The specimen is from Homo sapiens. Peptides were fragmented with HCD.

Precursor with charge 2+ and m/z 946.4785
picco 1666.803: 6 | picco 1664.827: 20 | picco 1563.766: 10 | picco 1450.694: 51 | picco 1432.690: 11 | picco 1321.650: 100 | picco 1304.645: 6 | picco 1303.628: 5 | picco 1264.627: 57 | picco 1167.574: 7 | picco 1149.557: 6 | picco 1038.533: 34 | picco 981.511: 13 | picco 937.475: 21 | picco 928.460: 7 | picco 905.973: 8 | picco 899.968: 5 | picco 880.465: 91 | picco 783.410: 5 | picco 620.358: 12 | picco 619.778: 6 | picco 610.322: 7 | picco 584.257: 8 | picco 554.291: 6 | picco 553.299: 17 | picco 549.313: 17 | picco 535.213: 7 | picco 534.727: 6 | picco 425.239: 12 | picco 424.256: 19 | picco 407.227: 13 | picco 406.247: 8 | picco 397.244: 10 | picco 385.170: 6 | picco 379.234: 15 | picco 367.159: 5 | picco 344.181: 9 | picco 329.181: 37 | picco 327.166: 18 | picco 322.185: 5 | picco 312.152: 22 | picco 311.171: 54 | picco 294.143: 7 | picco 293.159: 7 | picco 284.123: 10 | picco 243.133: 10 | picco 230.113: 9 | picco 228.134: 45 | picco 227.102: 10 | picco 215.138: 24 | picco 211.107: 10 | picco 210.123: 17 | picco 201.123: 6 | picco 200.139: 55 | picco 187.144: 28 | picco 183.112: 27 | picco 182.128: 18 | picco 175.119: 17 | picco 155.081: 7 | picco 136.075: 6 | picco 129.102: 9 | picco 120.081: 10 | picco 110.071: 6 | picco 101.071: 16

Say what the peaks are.
- 101.07: a1+
- 120.08: imm. F
- 136.08: imm. Y
- 155.08: int. GP
- 175.12: y1+
- 183.11: int. VT-H2O
- 187.14: int. TI-CO
- 200.14: a2+
- 201.12: int. VT
- 210.12: b2-H2O+
- 211.11: b2-NH3+
- 215.14: int. TI
- 227.10: int. PE
- 228.13: b2+
- 243.13: int. IE
- 284.12: int. EGP
- 311.17: b3-H2O+
- 312.15: b3-NH3+
- 322.19: y2+
- 329.18: b3+
- 344.18: int. TIE
- 385.17: int. PEGT
- 424.26: b4-H2O+
- 425.24: b4-NH3+
- 549.31: y5+
- 553.30: b5-H2O+
- 610.32: b6-H2O+
- 783.41: y7+
- 880.47: y8+
- 937.48: p-H2O++
- 981.51: y9+
- 1038.53: y10+
- 1149.56: y11-H2O+
- 1167.57: y11+
- 1264.63: y12+
- 1303.63: y13-H2O+
- 1321.65: y13+
- 1432.69: y14-H2O+
- 1450.69: y14+
- 1563.77: y15+
- 1664.83: y16+

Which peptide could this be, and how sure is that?
QVTIEGPEGTPYAGGLFR 99%

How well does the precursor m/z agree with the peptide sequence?
Theoretical m/z = 946.4811, thus error = -2.7 ppm.

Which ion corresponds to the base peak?
That peak, m/z 1321.650, is y13+: the last 13 residues (GPEGTPYAGGLFR), charge 1+.